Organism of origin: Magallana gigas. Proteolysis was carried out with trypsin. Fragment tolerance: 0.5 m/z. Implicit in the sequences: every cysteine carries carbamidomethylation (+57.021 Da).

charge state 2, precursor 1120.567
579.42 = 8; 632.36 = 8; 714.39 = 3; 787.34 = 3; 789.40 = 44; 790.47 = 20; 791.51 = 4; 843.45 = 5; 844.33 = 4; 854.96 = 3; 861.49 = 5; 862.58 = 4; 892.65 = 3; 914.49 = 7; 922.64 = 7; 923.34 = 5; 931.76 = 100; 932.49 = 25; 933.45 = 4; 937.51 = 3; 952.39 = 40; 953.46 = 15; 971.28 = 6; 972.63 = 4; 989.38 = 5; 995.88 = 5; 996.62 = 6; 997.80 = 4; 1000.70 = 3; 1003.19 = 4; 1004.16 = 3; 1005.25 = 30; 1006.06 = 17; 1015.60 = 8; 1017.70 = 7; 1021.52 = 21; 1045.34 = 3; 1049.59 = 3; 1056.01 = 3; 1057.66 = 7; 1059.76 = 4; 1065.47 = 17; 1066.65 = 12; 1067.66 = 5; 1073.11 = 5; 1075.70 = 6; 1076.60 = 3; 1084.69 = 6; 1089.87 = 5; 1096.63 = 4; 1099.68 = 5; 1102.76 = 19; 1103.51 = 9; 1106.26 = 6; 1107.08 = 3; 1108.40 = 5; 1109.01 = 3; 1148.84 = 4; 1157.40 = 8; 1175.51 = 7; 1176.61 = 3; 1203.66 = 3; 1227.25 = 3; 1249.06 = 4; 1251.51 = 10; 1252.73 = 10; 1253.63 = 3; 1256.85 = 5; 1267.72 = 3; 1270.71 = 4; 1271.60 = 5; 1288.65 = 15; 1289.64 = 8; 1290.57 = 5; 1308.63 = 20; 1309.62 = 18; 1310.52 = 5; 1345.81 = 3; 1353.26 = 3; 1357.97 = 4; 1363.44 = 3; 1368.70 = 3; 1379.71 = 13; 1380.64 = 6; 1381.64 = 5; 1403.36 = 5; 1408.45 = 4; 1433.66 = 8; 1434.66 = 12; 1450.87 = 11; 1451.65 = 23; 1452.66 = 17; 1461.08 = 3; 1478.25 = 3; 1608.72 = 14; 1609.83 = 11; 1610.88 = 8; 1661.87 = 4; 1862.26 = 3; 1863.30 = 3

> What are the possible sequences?
ACFPGVGTAAGWLYPIGEFVK - confident, 99%

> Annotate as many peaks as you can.
579.42 y5+ | 632.36 b6+ | 789.40 y7+ | 843.45 b9-H2O+ | 861.49 b9+ | 914.49 b10-H2O+ | 931.76 y18++ | 932.49 b10+ | 933.45 b10+ isotope | 952.39 y8+ | 953.46 y8+ isotope | 989.38 b11+ | 1005.25 y19++ | 1065.47 y9+ | 1066.65 y9+ isotope | 1157.40 b12-H2O+ | 1175.51 b12+ | 1176.61 b12+ isotope | 1251.51 y10+ | 1270.71 b13-H2O+ | 1288.65 b13+ | 1289.64 b13+ isotope | 1308.63 y11+ | 1309.62 y11+ isotope | 1379.71 y12+ | 1380.64 y12+ isotope | 1433.66 b14-H2O+ or y13-NH3+ | 1450.87 y13+ | 1451.65 b14+ | 1452.66 b14+ isotope | 1608.72 y15+ | 1609.83 y15+ isotope | 1661.87 b16+

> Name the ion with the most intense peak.
m/z 931.76 is y18++: the last 18 residues (PGVGTAAGWLYPIGEFVK), charge 2+.

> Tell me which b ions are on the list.
b6, b9, b10, b11, b12, b13, b14 and b16.